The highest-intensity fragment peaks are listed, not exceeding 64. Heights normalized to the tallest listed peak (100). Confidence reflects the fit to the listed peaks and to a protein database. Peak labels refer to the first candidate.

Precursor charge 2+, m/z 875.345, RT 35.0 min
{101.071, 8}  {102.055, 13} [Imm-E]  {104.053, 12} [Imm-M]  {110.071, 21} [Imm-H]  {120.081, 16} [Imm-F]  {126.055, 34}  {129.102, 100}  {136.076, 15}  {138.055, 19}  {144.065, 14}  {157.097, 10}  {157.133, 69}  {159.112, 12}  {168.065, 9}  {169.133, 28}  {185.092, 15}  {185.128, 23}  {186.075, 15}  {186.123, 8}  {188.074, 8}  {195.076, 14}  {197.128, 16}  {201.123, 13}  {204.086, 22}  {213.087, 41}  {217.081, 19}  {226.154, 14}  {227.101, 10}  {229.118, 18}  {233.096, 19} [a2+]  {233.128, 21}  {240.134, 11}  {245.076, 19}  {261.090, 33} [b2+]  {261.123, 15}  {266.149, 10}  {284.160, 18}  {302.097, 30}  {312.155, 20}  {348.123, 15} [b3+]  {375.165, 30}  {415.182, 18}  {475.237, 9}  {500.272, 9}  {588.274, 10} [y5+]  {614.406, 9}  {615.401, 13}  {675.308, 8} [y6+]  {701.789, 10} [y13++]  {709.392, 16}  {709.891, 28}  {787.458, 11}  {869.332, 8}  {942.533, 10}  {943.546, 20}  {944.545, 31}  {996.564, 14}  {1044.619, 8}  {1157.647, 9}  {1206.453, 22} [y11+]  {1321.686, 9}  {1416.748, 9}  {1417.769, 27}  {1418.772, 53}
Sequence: MESPVGDDEDSHLGDF (prob. 90%)
PTMs: none
Molecular formula: C72H104N18O31S
Intensity explained: 15%
Backbone bonds with an ion: 5 of 15
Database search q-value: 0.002
Observed mass: 1748.675 Da

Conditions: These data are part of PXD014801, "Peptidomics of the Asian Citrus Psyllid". The sample under study is from Diaphorina citri. No enzymatic digestion preceded the measurement of these peptides. MS/MS acquired on Orbitrap Fusion Lumos.